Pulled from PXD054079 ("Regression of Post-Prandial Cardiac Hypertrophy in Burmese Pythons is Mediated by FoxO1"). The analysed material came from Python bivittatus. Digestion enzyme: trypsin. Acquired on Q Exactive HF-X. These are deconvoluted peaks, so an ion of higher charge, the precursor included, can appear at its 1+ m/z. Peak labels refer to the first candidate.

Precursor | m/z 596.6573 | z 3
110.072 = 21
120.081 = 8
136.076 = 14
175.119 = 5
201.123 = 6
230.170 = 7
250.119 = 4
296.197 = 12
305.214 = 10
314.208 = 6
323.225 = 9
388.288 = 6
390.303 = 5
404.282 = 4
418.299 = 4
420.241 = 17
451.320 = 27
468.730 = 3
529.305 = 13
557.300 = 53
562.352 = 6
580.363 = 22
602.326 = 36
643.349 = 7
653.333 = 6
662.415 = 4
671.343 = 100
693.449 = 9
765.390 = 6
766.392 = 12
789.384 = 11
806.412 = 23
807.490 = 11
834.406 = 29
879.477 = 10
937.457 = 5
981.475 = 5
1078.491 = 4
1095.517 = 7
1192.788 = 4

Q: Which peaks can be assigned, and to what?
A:
- y1 +K[+304.2071], 451.320
- y2 +E, 580.363
- y3 +L, 693.449
- y4 +N, 807.490
- b1 +[+304.2071]-D, 420.241
- b2 +H, 557.300
- b3 +N, 671.343
- b4 +Y, 834.406
- b5 +F, 981.475
- b6 +N, 1095.517
- y2-H2O, 562.352
- b3-H2O, 653.333
- b6-NH3, 1078.491
- a2, 529.305
- a3, 643.349
- a4, 806.412
- imm(H), 110.072
- imm(F), 120.081
- imm(Y), 136.076
- intact tag, 305.214

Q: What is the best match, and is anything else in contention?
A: [+304.2071]-DHNYFNLEK[+304.2071] [very strong]

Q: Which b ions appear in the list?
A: b1, b2, b3, b4, b5 and b6.